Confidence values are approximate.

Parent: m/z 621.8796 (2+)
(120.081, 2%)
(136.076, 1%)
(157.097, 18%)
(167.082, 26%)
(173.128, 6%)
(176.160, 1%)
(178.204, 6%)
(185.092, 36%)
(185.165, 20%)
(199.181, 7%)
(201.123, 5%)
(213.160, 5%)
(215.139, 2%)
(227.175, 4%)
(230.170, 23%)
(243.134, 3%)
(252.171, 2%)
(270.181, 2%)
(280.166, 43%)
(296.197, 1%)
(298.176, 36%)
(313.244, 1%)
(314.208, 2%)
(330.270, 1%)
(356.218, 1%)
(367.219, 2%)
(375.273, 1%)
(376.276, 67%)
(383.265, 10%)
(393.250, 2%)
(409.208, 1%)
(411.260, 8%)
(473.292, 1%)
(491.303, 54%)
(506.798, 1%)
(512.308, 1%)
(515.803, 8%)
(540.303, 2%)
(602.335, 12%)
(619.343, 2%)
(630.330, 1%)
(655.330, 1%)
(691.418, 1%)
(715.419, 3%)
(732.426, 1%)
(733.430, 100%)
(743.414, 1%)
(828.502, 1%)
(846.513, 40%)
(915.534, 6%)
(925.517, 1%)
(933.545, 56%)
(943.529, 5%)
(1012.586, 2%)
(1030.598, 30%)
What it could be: {"LVPSLLEDK[TMT6plex]": 0.99}
PTMs: a TMT 6/10/11-plex tag on K9; Chemical formula: C54[13C]4H100N11[15N]O17; Calculated mass: 1241.7434 Da; Error: +1.0 ppm; Matched intensity: 93%; Protein's organism: Mus musculus
Matched peaks: y1 at 376.276; y2 at 491.303; y4 at 733.430; y4^2 at 367.219; y5 at 846.513; y6 at 933.545; y7 at 1030.598; y7^2 at 515.803; b2 at 213.160; y2-H2O at 473.292; y3-H2O at 602.335; y4-H2O at 715.419; y5-H2O at 828.502; y6-H2O at 915.534; y7-H2O at 1012.586; y7-H2O^2 at 506.798; a2 at 185.165; int. PS-CO at 157.097; int. PS-H2O at 167.082; int. SL-CO at 173.128; int. PS at 185.092; int. LL-CO at 199.181; int. SL at 201.123; int. LE-CO at 215.139; int. LL at 227.175; int. LE at 243.134; int. PSL-H2O at 280.166; int. SLL-H2O at 296.197; int. PSL at 298.176; int. SLL at 314.208; int. LLE at 356.218; int. PSLL at 411.260; int. PSLLE at 540.303; int. PSLLED at 655.330; cleaved tag at 230.170

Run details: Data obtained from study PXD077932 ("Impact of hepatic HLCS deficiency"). Organism(s): Mus musculus. Experimental condition: run type: fraction series; material: liver; genotype: Hlcs floxed; time: 24 h fasted; tmt mix: eGFP-injected control and iCre-injected Hlcs liver knockout; fraction: 3. Digest: trypsin. Instrument: Orbitrap Fusion Lumos; fragmentation: HCD.